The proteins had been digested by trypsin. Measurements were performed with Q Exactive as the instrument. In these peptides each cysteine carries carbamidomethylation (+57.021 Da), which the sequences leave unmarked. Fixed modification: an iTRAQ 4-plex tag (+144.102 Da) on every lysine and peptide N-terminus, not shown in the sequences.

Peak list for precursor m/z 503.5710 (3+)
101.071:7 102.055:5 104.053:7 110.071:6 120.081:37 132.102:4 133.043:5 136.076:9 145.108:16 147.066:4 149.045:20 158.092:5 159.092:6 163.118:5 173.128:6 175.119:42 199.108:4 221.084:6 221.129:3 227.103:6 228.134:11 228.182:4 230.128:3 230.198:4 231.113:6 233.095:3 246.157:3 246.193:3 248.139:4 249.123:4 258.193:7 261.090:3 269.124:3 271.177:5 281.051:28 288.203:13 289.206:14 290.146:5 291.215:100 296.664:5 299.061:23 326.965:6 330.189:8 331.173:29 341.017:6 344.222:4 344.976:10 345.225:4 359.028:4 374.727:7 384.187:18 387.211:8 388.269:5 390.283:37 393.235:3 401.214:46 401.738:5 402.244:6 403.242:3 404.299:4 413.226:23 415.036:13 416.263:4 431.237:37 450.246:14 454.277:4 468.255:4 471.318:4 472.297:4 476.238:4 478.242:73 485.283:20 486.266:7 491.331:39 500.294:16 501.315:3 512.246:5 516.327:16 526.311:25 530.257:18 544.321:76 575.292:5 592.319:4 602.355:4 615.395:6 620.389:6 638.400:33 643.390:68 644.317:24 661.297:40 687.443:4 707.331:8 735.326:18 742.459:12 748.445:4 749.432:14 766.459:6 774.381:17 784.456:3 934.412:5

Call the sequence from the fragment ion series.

The neutral mass is 1507.691 Da for the 3+ precursor at m/z 503.5710.

y series (read from the C-terminus; start 19.018, water plus a proton):
y1 175.119: +156.101 = R
y3 401.214: +226.095 = a gap consistent with E + P
y4 530.257: +129.043 = E
y5 661.297: +131.040 = M
y6 774.381: +113.084 = L/I
y7 934.412: +160.031 = C(+57.02)
MH+ exceeds the last y ion by 574.29, corresponding to a gap, left open

We read the b series from the N-terminus, starting from a proton (1.007):
b? 331.173: +330.166 = a gap consistent with W, or A + D, or E + G, after taking off the terminal +144.10
b? 478.242: +147.069 = F
b? 575.292: +97.050 = P
b? 735.326: +160.034 = C(+57.02)

Combined: [gap 330.166]FPCLME[gap 226.095]R. These steps give only the mass of each gap. L stands for leucine or isoleucine, which have the same mass.

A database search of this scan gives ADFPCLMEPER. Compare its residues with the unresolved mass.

330.166 Da is [iTRAQ4plex]-AD, whose residues add up to 330.166.
226.095 Da is PE, whose residues add up to 226.095.
Calculated mass 1507.692 Da; observed 1507.691 Da.

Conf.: firm, 99%
Interpreted peaks:
b3: 478.242
y3: 401.214
y1: 175.119
y5: 661.297
imm(F): 120.081
b2: 331.173
y4: 530.257
y3-NH3: 384.187
b5: 735.326
y6: 774.381
tag ion: 145.108
a3: 450.246
a5: 707.331
imm(M): 104.053
y1-NH3: 158.092
imm(C(cam)): 133.043
y4-H2O: 512.246
b4: 575.292
y7: 934.412
imm(E): 102.055